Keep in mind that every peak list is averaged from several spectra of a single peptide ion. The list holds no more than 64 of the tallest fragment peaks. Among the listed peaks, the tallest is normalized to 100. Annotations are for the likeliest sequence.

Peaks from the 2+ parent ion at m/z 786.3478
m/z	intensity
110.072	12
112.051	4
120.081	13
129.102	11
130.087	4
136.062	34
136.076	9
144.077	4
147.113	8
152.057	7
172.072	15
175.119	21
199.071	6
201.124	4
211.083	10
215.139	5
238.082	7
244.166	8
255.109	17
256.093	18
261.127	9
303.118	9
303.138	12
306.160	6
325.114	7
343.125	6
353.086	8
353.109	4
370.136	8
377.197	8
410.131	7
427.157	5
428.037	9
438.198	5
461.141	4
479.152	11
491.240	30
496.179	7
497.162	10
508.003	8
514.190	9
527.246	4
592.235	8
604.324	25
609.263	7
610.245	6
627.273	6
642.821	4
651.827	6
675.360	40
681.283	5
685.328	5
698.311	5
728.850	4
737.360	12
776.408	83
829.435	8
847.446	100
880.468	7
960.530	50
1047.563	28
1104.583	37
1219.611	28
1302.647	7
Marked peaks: 175.119 is y1, 306.160 is y2, 377.197 is y3, 491.240 is y4, 604.324 is y5, 675.360 is y6, 776.408 is y7, 847.446 is y8, 960.530 is y9, 1047.563 is y10, 1104.583 is y11, 1219.611 is y12, 172.072 is b2, 353.086 is b3, 829.435 is y8-H2O, 1302.647 is y13-H3PO4, 651.827 is y13-H3PO4^2, 255.109 is b3-H3PO4, 370.136 is b4-H3PO4, 427.157 is b5-H3PO4, 514.190 is b6-H3PO4, 627.273 is b7-H3PO4, 698.311 is b8-H3PO4, 144.077 is a2, 737.360 is precursor-H3PO4^2, 201.124 is SL internal
Putative peptide: NGT[Phospho]DGSLATAINAMR [0.99]
Explained intensity: 65% | Backbone bonds with an ion: 13 of 14 | Protein match: Phospho-2-dehydro-3-deoxyheptonate aldolase, Tyr-sensitive (aroF, P00888) | Protein positions: 188-202 | Residues the ladder does not order: N1-G2

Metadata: The material is from Escherichia coli. Dissociation method: HCD.